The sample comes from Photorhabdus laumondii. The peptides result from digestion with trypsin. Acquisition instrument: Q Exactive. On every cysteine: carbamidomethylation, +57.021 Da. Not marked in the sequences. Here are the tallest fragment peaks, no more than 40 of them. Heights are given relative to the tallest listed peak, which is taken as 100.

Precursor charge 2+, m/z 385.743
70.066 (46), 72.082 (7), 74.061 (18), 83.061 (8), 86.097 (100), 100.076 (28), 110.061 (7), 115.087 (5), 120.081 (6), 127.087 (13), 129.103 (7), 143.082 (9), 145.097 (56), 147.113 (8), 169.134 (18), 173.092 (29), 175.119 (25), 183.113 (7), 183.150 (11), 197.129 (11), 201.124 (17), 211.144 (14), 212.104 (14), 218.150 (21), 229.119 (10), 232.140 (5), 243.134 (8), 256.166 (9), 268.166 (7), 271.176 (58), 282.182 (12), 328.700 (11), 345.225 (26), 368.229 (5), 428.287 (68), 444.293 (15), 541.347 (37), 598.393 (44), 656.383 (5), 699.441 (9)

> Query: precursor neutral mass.
769.471 Da, found by subtracting 1.00728 from the m/z and multiplying the difference by 2.

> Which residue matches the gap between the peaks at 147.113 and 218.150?
With a residue mass of 71.037, alanine (A) matches the gap of 71.037.

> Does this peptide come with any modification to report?
None to report.

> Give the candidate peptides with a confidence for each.
ATGLPLAK, 0.99

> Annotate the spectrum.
{"y(1)": 147.113, "y(2)": 218.150, "y(4)": 428.287, "y(6)": 598.393, "y(7)": 699.441, "b(2)": 173.092, "y(1)-H2O": 129.103, "y(2)-NH3": 201.124, "b(3)-H2O": 212.104, "a(2)": 145.097, "int LP-CO": 183.150, "int LP": 211.144, "int GLP": 268.166, "int PLA": 282.182, "imm. P": 70.066, "imm. T": 74.061, "imm. L/I": 86.097}

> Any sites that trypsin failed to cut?
The peptide contains none.